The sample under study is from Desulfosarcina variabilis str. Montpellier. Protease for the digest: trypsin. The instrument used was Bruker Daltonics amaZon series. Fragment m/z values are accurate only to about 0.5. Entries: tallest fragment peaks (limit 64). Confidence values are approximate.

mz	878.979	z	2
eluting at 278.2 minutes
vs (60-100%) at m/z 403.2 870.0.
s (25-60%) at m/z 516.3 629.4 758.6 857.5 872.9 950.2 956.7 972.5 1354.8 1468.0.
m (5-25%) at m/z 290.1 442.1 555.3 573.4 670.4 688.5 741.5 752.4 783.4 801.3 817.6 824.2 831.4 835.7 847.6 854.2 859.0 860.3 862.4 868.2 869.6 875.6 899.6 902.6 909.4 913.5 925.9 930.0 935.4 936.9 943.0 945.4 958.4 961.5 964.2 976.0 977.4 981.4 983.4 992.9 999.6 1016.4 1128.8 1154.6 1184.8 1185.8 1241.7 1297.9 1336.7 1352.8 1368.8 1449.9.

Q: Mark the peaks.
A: {"290.1": "y2 +DR", "403.2": "y3 +L", "516.3": "y4 +L", "629.4": "y5 +I", "758.6": "y6 +E", "857.5": "y7 +V", "956.7": "y8 +V", "1184.8": "y10 +DI", "1297.9": "y11 +L", "1368.8": "y12 +A", "573.4": "b6", "688.5": "b7 +D", "801.3": "b8 +I", "999.6": "b10 +VV", "1128.8": "b11 +E", "1241.7": "b12 +I", "1354.8": "b13 +L", "1468.0": "b14 +L", "442.1": "b5-18", "555.3": "b6-18", "670.4": "b7-18", "783.4": "b8-18", "981.4": "b10-18", "1336.7": "b13-18", "1449.9": "b14-18", "741.5": "y6-17 or y13-18^2+", "870.0": "prec-18^2+"}

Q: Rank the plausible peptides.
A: EAGMALDIVVEILLDR [0.99]

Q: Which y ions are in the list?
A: y2, y3, y4, y5, y6, y7, y8, y10, y11 and y12.

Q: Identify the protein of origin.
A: Adenylate kinase (adk, A0A5K8A2G9, Desulfosarcina ovata), residues 102 to 117; number of other genes with the same peptide: 1.

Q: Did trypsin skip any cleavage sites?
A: Missed sites: 0.